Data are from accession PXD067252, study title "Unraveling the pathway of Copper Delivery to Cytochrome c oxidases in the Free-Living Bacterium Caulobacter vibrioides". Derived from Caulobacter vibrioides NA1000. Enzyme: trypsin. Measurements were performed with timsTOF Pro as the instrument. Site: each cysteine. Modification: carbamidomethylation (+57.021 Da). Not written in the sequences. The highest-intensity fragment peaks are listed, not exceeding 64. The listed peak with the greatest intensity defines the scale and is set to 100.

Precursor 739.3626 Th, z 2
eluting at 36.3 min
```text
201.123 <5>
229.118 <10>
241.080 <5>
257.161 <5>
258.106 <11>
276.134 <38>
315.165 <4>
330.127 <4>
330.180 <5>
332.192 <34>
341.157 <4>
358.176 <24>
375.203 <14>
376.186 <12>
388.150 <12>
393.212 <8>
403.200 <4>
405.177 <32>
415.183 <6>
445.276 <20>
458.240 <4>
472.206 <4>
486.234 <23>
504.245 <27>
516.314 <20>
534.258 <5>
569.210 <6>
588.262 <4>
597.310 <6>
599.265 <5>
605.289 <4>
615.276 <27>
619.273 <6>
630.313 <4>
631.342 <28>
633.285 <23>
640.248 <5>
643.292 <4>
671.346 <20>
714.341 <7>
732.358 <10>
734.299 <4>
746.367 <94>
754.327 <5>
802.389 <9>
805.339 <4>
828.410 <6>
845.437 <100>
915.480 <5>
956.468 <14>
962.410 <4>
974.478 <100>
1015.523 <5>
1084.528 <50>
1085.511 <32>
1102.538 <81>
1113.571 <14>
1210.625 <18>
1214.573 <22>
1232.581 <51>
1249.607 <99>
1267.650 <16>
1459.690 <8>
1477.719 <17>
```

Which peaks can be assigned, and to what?
a2 201.123 | b2 229.118 | y2-H2O 257.161 | int. FQ 276.134 | y3-NH3 315.165 | int. VDD 330.127 | y3 332.192 | b3-H2O 358.176 | int. VFQ 375.203 | b3 376.186 | int. FQE 405.177 | int. DDAL 415.183 | y4 445.276 | int. QEVD 472.206 | b4-H2O 486.234 | b4 504.245 | y5 516.314 | a5 605.289 | b5-H2O 615.276 | y6 631.342 | b5 633.285 | b6-H2O 714.341 | b6 732.358 | y7 746.367 | y8-NH3 828.410 | y8 845.437 | y9-H2O 956.468 | b8 962.410 | y9 974.478 | y10-H2O 1084.528 | y10-NH3 1085.511 | y10 1102.538 | y11-NH3 1232.581 | y11 1249.607 | parent 1477.719

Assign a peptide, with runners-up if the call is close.
EVFQEVDDALGQK, 0.99

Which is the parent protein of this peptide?
Malonyl CoA-acyl carrier protein transacylase (CCNA_01746, A0A0H3C853), residues 30 to 42.

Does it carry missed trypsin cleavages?
No missed sites.